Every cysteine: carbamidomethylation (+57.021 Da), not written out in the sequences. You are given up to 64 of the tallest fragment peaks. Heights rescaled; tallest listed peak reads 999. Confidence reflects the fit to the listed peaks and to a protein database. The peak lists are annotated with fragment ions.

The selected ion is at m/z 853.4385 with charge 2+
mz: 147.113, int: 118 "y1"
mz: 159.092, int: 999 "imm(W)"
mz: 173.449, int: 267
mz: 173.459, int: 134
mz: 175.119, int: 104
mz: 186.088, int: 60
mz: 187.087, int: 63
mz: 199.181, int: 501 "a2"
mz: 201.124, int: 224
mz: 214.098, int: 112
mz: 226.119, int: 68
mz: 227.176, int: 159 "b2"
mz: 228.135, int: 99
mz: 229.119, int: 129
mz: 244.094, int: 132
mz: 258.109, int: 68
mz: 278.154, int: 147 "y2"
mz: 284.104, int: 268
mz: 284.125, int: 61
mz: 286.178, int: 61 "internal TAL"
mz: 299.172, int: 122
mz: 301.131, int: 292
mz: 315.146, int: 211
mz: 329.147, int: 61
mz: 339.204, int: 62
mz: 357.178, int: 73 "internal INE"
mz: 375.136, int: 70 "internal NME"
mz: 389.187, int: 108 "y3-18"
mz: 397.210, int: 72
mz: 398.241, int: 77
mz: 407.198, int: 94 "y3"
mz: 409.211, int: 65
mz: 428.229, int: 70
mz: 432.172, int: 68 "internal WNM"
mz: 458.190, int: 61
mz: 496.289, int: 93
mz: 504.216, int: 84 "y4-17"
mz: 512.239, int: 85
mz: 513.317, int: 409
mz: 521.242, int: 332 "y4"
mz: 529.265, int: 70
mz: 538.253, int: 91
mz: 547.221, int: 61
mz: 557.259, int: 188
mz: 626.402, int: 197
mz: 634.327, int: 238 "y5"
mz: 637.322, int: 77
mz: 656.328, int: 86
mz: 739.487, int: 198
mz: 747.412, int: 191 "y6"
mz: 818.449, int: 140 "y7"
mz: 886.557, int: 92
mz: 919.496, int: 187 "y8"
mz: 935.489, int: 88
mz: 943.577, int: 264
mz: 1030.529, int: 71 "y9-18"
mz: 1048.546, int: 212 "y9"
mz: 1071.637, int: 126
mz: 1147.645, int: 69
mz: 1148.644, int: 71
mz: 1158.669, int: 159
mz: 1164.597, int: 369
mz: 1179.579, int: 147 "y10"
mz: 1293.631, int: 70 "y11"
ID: LIWNMETALINEMK
Estimated probability: 99%
Calculated mass: 1704.8579 Da; Error: +2.7 ppm; Explained intensity: 42%; Bond coverage: 12 of 13; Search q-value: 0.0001; From protein: DUF4132 domain-containing protein (HMPREF0397_1478, D5RE43); Protein's organism: Fusobacterium nucleatum; Neutral mass: 1704.862 Da; Order taken from the database: none

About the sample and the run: The sample under study is from Fusobacterium nucleatum subsp. nucleatum ATCC 23726. Recorded for this sample: strain: ATCC 23726; material: cells; genome: NZ_CP028109.1. The protease used was trypsin. The measurements used Orbitrap Fusion as the mass spectrometer and HCD for fragmentation.